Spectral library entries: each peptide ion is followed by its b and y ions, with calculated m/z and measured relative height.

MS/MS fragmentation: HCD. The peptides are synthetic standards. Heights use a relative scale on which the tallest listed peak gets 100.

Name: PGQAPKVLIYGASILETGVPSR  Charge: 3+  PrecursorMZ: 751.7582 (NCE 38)
> 155.081 11 = b2
> 175.119 29 = y1
> 180.106 2 = y3^2
> 262.151 5 = y2
> 283.140 47 = b3
> 339.700 3 = b7^2
> 354.177 60 = b4
> 359.204 81 = y3
> 451.230 8 = b5
> 452.784 2 = b9^2
> 458.272 14 = y4
> 515.294 58 = y5
> 534.316 2 = b10^2
> 562.827 8 = b11^2
> 579.325 10 = b6
> 598.345 10 = b12^2
> 616.341 90 = y6
> 641.861 6 = b13^2
> 678.393 9 = b7
> 745.384 89 = y7
> 791.477 26 = b8
> 858.468 100 = y8
> 904.561 30 = b9
> 971.552 17 = y9
> 1058.584 23 = y10
> 1067.625 8 = b10
> 1124.646 5 = b11
> 1129.621 5 = y11
> 1186.643 12 = y12
> 1195.683 4 = b12
> 1282.715 5 = b13
> 1349.706 8 = y13

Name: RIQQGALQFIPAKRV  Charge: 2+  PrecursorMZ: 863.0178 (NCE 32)
> 270.192 15 = b2
> 274.187 16 = y2
> 570.372 71 = y5
> 654.368 30 = b6
> 683.456 19 = y6
> 767.452 20 = b7
> 804.478 79 = b14^2
> 895.511 24 = b8
> 1042.579 38 = b9
> 1155.663 100 = b10
> 1199.726 24 = y11
> 1451.848 19 = b13

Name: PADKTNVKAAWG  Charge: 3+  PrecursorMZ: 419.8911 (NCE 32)
> 169.097 90 = b2
> 262.119 91 = y2
> 284.124 100 = b3
> 412.219 51 = b4
> 427.740 36 = b8^2
> 463.259 71 = b9^2
> 487.775 17 = y9^2
> 498.777 53 = b10^2
> 513.267 30 = b5
> 532.288 56 = y5
> 580.807 25 = y11^2
> 627.310 37 = b6
> 631.356 23 = y6
> 726.378 85 = b7
> 745.399 16 = y7
> 846.447 26 = y8
> 854.473 15 = b8

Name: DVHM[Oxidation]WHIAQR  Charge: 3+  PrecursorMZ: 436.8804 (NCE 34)
> 175.119 62 = y1
> 215.103 6 = b2
> 244.153 4 = y4^2
> 303.178 13 = y2
> 312.682 24 = y5^2
> 352.162 18 = b3
> 374.215 100 = y3
> 405.722 7 = y6^2
> 411.671 7 = b6^2
> 479.240 18 = y7^2
> 487.299 69 = y4
> 499.197 6 = b4
> 547.769 20 = y8^2
> 597.303 1 = y9^2
> 624.358 22 = y5
> 685.276 2 = b5
> 810.437 18 = y6
> 822.335 2 = b6
> 957.472 2 = y7

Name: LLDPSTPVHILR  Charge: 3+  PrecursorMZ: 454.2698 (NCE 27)
> 175.119 4 = y1
> 227.175 29 = b2
> 269.677 4 = y4^2
> 288.203 4 = y2
> 319.211 1 = y5^2
> 342.202 15 = b3
> 367.737 21 = y6^2
> 401.287 6 = y3
> 418.261 15 = y7^2
> 461.777 8 = y8^2
> 510.303 100 = y9^2
> 538.346 14 = y4
> 567.817 35 = y10^2
> 624.359 4 = y11^2
> 627.335 1 = b6
> 637.414 5 = y5
> 734.467 76 = y6
> 835.515 13 = y7
> 922.547 15 = y8
> 960.515 1 = b9
> 1019.600 2 = y9

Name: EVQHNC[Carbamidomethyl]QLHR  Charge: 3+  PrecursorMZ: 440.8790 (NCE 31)
> 175.119 100 = y1
> 312.178 82 = y2
> 414.201 10 = y6^2
> 425.262 83 = y3
> 482.730 36 = y7^2
> 553.320 31 = y4
> 768.309 11 = b6
> 827.394 37 = y6

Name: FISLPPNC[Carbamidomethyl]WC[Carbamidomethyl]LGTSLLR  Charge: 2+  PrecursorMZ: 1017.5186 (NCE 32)
> 261.160 15 = b2
> 348.192 15 = b3
> 646.388 7 = y6
> 738.858 8 = y12^2
> 787.384 100 = y13^2
> 1105.582 5 = y9
> 1476.709 11 = y12
> 1573.761 48 = y13
> 1773.877 9 = y15

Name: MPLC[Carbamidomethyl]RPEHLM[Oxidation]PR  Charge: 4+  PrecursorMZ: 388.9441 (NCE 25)
> 175.119 1 = y1
> 229.101 1 = b2
> 266.649 2 = y4^2
> 272.172 4 = y2
> 335.179 1 = y5^2
> 342.185 1 = b3
> 404.531 2 = y9^3
> 419.207 2 = y3
> 442.225 11 = y10^3
> 448.226 1 = y7^2
> 474.576 100 = y11^3
> 511.239 1 = b8^2
> 526.277 2 = y8^2
> 532.291 3 = y4
> 567.781 1 = b9^2
> 606.292 23 = y9^2
> 641.299 1 = b10^2
> 662.834 19 = y10^2
> 669.350 1 = y5
> 895.445 1 = y7

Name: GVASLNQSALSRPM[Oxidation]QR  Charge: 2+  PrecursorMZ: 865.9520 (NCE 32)
> 157.097 26 = b2
> 175.119 100 = y1
> 228.134 38 = b3
> 303.178 25 = y2
> 315.166 44 = b4
> 547.266 82 = y4
> 652.330 18 = y11^2
> 787.907 13 = y14^2
> 828.421 16 = b9
> 1184.638 97 = b12
> 1574.807 16 = y14

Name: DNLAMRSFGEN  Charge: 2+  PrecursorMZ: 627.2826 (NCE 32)
> 133.061 48 = y1
> 230.077 100 = b2
> 262.103 2 = y2
> 319.125 3 = y3
> 343.161 26 = b3
> 351.174 2 = b6^2
> 414.198 7 = b4
> 466.193 2 = y4
> 545.239 1 = b5
> 553.225 1 = y5
> 561.256 1 = b10^2
> 701.340 5 = b6
> 709.326 16 = y6
> 788.372 4 = b7
> 840.367 38 = y7
> 911.404 55 = y8
> 935.440 7 = b8
> 992.462 7 = b9
> 1024.488 14 = y9
> 1121.504 14 = b10

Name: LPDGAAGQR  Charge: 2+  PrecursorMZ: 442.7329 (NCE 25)
> 175.119 1 = y1
> 211.144 5 = b2
> 326.171 3 = b3
> 360.199 4 = y3
> 383.193 1 = b4
> 386.191 100 = y8^2
> 431.236 7 = y4
> 454.230 2 = b5
> 502.273 2 = y5
> 559.295 9 = y6
> 674.322 20 = y7
> 771.374 12 = y8

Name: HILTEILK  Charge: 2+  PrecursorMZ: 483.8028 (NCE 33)
> 147.113 91 = y1
> 251.150 100 = b2
> 260.197 51 = y2
> 364.234 15 = b3
> 373.281 14 = y3
> 502.324 5 = y4
> 594.325 69 = b5
> 603.371 18 = y5
> 707.409 54 = b6
> 716.455 95 = y6
> 820.493 9 = b7
> 829.539 38 = y7

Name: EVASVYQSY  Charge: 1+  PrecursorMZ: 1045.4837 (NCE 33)
> 182.081 48 = y1
> 229.118 89 = b2
> 269.113 23 = y2
> 300.155 64 = b3
> 387.187 100 = b4
> 397.172 16 = y3
> 486.256 34 = b5
> 560.235 17 = y4
> 649.319 10 = b6
> 777.378 3 = b7
> 864.410 2 = b8